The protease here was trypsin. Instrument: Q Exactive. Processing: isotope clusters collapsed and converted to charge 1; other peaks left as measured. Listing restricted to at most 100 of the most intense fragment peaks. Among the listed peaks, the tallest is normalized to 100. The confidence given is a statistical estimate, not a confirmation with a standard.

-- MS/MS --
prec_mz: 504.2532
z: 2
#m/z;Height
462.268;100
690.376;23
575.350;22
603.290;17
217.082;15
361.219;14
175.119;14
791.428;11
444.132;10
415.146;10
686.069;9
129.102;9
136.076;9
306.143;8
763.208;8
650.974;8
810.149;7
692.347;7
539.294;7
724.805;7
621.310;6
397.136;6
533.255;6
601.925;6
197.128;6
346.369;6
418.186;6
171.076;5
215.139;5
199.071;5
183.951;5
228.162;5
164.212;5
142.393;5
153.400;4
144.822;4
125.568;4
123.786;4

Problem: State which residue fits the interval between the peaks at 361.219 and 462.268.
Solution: It works out to 101.049, which fits threonine (T) (residue mass 101.048).

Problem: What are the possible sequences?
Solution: ESTDITVSR
ID confidence: very strong, 99%
Runners-up: none close

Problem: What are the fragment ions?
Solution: 175.119 (y(1)) | 197.128 (internal IT-18) | 199.071 (b(2)-18) | 215.139 (internal IT) | 217.082 (b(2)) | 361.219 (y(3)) | 415.146 (b(4)-18) | 462.268 (y(4)) | 575.350 (y(5)) | 690.376 (y(6)) | 791.428 (y(7))

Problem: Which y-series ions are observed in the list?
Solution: y1, y3, y4, y5, y6 and y7.

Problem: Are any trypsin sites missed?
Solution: The peptide contains none.

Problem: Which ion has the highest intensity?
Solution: At m/z 462.268: y(4), corresponding to the last 4 residues (TVSR), charge 1+.